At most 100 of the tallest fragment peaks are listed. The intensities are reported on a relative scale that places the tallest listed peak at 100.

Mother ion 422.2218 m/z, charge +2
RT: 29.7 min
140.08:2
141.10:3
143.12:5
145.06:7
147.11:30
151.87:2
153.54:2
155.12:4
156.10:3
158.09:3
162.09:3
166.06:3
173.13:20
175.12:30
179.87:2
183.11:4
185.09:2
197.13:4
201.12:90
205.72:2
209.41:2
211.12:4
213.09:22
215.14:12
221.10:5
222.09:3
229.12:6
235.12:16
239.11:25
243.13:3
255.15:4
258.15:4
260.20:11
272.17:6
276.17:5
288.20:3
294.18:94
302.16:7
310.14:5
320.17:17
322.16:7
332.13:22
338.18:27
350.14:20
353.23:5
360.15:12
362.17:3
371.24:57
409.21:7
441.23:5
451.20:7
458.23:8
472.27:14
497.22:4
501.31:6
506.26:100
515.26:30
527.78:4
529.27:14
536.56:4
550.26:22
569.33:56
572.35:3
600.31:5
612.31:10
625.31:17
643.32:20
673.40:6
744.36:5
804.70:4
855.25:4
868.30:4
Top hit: VTHPDFK (firm)
Molecular formula: C39H58N10O11 | Calculated mass: 842.4287 Da | Bonds covered: 6 of 6 | Protein match: 26S proteasome regulatory subunit 4 homolog A (RPT2A, Q9SZD4) | Location: 417-423 | Order taken from the database: none
Identified fragments: 147.11 -> y1; 173.13 -> a2; 183.11 -> b2-H2O; 201.12 -> b2; 211.12 -> internal TH-CO; 213.09 -> internal PD; 221.10 -> internal TH-H2O; 235.12 -> internal HP; 239.11 -> internal TH; 276.17 -> y2-H2O; 294.18 -> y2; 320.17 -> b3-H2O; 322.16 -> y5++; 338.18 -> b3; 350.14 -> internal HPD; 360.15 -> internal PDF; 409.21 -> y3; 451.20 -> internal THPD; 506.26 -> y4; 550.26 -> b5; 625.31 -> y5-H2O; 643.32 -> y5; 744.36 -> y6

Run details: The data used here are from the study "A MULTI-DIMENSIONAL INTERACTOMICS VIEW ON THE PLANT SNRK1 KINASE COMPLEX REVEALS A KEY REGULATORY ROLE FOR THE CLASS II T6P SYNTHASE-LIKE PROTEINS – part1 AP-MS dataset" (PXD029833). Organism of origin: Arabidopsis thaliana. The proteins had been digested by trypsin.